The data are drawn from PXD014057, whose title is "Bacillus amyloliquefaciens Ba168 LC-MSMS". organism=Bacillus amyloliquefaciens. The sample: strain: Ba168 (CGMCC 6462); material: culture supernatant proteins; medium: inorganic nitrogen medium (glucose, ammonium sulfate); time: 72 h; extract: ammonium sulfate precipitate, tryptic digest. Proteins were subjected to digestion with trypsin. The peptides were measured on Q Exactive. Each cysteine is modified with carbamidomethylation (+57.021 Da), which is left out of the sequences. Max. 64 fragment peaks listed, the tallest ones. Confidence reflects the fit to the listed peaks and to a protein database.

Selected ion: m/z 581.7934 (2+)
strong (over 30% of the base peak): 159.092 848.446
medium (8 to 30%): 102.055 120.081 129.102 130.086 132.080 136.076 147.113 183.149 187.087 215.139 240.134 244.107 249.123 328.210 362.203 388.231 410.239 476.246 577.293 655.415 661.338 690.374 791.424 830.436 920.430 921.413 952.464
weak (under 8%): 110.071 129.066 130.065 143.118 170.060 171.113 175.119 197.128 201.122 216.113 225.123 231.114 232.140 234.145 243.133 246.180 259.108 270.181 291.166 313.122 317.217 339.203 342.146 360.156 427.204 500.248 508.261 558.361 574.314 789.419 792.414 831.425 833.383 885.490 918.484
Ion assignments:
y1 147.113
y2 234.145
y3 291.166
y4 362.203
y5 476.246
y6 577.293
y7 690.374
y8 791.424
y9 848.446
b2 129.066
y1-H2O 129.102
y1-NH3 130.086
y9-H2O 830.436
y9-NH3 831.425
int TL-H2O 197.128
int TL 215.139
int GW-CO 216.113
int GW 244.107
imm W 159.092
Candidate sequences:
1) AGWGTLTNAGSK	0.99
PTMs: none
Formula: C50H79N15O17
Calculated mass: 1161.5778 Da
Explained intensity: 53%
Backbone bonds with an ion: 10 of 11
Source protein: YslB family protein (PV946_03760, A0AAP3YC63)
Species: Bacillus amyloliquefaciens
Observed mass: 1161.572 Da
Stretches of unproven order: A1-G2